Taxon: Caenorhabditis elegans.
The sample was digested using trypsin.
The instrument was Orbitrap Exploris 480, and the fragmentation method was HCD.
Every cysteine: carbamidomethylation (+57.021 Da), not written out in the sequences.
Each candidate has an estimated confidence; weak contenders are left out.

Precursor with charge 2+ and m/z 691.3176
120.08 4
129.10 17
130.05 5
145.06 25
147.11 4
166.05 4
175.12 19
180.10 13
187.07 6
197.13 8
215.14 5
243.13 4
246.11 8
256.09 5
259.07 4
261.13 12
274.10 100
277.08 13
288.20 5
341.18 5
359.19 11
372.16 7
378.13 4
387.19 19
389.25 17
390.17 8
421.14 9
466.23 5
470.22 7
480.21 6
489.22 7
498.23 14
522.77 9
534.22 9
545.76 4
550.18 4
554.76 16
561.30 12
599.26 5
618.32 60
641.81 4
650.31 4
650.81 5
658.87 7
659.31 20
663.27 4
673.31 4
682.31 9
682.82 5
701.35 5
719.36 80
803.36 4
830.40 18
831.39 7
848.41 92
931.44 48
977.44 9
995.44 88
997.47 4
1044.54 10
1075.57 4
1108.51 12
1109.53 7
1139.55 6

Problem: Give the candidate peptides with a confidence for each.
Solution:
1. SGEIM[+15.9949]ETGGDTLR: almost certain, 99%

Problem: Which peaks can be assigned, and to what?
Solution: y1 (175.12) | y2 (288.20) | y3 (389.25) | y5 (561.30) | y6 (618.32) | y7 (719.36) | y8 (848.41) | y9 (995.44) | y9²⁺ (498.23) | y10 (1108.51) | y10²⁺ (554.76) | b2 (145.06) | b3 (274.10) | b4 (387.19) | b5 (534.22) | b6 (663.27) | y7-H2O (701.35) | y8-H2O (830.40) | y9-CH4SO (931.44) | y9-H2O (977.44) | y9-CH4SO²⁺ (466.23) | y9-H2O²⁺ (489.22) | y10-CH4SO²⁺ (522.77) | y10-H2O²⁺ (545.76) | b3-H2O (256.09) | b5-CH4SO (470.22) | b6-CH4SO (599.26) | a3 (246.11) | a4 (359.19) | prec-H2O²⁺ (682.31) | GE internal (187.07) | TL-H2O internal (197.13) | TL internal (215.14) | EI internal (243.13) | M[+15.9949]E-H2O internal (259.07) | IM[+15.9949] internal (261.13) | M[+15.9949]E internal (277.08) | EIM[+15.9949]-H2O internal (372.16) | M[+15.9949]ET internal (378.13) | EIM[+15.9949] internal (390.17)

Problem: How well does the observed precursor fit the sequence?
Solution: The computed m/z is 691.3168; the error is therefore +1.1 ppm.

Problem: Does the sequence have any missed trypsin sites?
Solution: No missed sites.

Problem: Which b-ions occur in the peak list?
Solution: b2, b3, b4, b5 and b6.

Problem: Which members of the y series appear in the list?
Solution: y1, y2, y3, y5, y6, y7, y8, y9 and y10.